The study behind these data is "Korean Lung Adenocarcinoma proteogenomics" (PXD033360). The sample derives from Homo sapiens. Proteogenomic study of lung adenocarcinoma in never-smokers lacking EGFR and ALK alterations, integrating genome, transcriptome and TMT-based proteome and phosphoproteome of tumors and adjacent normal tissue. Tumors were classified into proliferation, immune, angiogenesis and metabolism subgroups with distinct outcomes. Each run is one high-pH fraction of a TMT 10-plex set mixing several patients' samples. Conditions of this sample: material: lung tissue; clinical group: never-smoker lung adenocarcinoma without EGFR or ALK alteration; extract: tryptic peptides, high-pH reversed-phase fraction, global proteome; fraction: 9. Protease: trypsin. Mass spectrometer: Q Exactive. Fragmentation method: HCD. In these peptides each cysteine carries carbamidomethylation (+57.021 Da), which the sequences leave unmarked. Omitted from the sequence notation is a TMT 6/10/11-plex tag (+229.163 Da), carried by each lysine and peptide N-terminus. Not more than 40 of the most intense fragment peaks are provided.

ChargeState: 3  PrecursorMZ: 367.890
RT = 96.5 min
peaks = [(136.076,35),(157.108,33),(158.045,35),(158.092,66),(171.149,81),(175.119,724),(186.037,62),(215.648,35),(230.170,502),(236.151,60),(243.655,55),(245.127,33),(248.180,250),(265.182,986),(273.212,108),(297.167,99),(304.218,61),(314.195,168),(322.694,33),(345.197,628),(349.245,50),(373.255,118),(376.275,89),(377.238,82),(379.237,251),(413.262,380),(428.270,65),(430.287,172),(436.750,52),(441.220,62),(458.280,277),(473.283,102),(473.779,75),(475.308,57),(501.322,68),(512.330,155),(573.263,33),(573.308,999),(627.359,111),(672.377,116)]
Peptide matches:
1) DLDVVRR (confidence 99%)
Mods: only the fixed ones; Calculated mass: 1100.6505 Da; Matched intensity: 76%; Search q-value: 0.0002; Stretches of unproven order: V5-R6
Fragment ions:
| m/z | ion |
|---|---|
| 573.308 | b3 |
| 265.182 | y4++ |
| 175.119 | y1 |
| 345.197 | b1 |
| 230.170 | whole tag |
| 413.262 | y3-NH3 |
| 458.280 | b2 |
| 379.237 | y6++ |
| 430.287 | y3 |
| 314.195 | y2-NH3 |
| 512.330 | y4-NH3 |
| 672.377 | b4 |
| 627.359 | y5-NH3 |
| 158.092 | y1-NH3 |
| 215.648 | y3++ |
| 322.694 | y5++ |
| 157.108 | y1-H2O |